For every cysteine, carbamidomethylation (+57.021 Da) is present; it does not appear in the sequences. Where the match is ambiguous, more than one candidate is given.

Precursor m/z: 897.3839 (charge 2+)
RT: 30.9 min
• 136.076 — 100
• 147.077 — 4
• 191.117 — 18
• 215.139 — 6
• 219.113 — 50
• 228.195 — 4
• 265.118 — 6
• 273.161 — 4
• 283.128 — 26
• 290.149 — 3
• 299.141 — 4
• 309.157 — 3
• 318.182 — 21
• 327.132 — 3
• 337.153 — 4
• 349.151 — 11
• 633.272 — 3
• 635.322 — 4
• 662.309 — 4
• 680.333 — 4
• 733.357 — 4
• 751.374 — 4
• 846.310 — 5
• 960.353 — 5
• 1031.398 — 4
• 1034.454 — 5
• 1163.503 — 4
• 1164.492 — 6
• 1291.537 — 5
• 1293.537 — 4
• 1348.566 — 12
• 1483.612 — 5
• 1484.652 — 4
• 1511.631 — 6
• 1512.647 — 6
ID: FAVAGCQHYEQGYYT [0.99]
Elemental formula: C81H108N20O25S; Cleavages seen: 7 of 14; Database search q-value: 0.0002; Source protein: Alkaline phosphatase (CCNA_01636, A0A0H3C7W8); Position in protein: 157-171; Stretches of unproven order: F1-A2, A4-Y9, Y14-T15
Annotated peaks:
136.076  immonium Y
191.117  a2
219.113  b2
265.118  y2-H2O
283.128  y2
299.141  internal-YY-CO
318.182  b3
327.132  internal-YY
349.151  internal-QGY
1034.454  b9
1163.503  b10
1291.537  b11
1348.566  b12
1511.631  b13
1512.647  b13 M+1

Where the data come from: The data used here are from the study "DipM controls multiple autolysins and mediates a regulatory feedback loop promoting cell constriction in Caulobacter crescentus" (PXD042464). Biological source: Caulobacter vibrioides. Recorded for this sample: strain: NA1000 derivative; material: cells; extract: anti-FLAG co-immunoprecipitation after formaldehyde crosslinking. Enzyme used for proteolysis: trypsin. The mass spectrometer used was Q Exactive Plus, with HCD as the fragmentation method.